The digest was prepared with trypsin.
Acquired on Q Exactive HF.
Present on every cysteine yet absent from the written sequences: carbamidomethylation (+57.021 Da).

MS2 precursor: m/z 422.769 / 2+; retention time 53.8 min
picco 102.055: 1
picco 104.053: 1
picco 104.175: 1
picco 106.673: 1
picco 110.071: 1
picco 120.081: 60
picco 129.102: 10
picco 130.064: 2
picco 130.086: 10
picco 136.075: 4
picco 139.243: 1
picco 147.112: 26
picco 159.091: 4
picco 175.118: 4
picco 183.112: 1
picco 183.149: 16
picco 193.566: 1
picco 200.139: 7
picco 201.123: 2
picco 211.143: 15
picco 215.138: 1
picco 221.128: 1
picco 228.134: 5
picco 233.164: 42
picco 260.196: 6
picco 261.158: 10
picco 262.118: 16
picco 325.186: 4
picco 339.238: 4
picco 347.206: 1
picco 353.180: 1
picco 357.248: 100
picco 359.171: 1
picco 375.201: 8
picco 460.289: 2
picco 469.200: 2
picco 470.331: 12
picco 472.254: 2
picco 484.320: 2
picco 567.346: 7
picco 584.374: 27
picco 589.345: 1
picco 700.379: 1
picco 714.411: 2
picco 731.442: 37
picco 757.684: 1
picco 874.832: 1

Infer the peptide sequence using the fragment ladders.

The precursor has m/z 422.769 and charge 2+, which gives a neutral mass of 843.523 Da.

y ladder as read from the C-terminus, with water plus a proton (19.018) as the base:
y1 147.112: +128.094 = K
y2 260.196: +113.084 = L/I
y3 357.248: +97.052 = P
y4 470.331: +113.083 = L/I
y5 584.374: +114.043 = N
y6 731.442: +147.068 = F
From: last y ion; to: whole peptide (MH+); difference: 113.09 = L/I

b ions read from the N-terminal end; the starting point is a proton (1.007):
b2 261.158: +260.151 = possibly F + L/I
b3 375.201: +114.043 = N

The peptide in the match is LFNIPIK, at 843.522 Da by calculation. Caveat: nothing in these steps tells L from I.

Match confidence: 0.99
Fragment matches:
147.11	y(1)+
260.20	y(2)+
357.25	y(3)+
470.33	y(4)+
584.37	y(5)+
731.44	y(6)+
261.16	b(2)+
375.20	b(3)+
129.10	y(1)-H2O+
130.09	y(1)-NH3+
339.24	y(3)-H2O+
567.35	y(5)-NH3+
714.41	y(6)-NH3+
233.16	a(2)+
347.21	a(3)+
183.15	int. IP-CO
200.14	int. NI-CO
211.14	int. IP
228.13	int. NI
262.12	int. FN
325.19	int. NIP
472.25	int. FNIP
120.08	Imm-F